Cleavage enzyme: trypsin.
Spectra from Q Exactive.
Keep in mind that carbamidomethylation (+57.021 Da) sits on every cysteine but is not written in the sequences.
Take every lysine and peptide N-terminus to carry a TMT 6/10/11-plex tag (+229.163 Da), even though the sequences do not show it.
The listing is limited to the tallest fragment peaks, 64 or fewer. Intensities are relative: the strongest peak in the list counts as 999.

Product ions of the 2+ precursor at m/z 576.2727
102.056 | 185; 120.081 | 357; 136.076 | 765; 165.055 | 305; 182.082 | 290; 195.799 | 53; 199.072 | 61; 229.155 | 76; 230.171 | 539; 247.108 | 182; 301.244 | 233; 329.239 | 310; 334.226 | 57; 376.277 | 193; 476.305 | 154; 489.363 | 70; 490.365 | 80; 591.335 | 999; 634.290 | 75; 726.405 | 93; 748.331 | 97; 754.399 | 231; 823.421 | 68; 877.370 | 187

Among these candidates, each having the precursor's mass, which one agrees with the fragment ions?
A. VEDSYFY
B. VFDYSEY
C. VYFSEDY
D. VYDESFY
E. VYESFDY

The answer is B, VFDYSEY.

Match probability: 98%
Fragment ions:
ion	m/z
imm(E)	102.056
imm(F)	120.081
imm(Y)	136.076
y1	182.082
intact tag	230.171
a1	301.244
b1	329.239
b2	476.305
b3	591.335
a4	726.405
b4	754.399
b5-H2O	823.421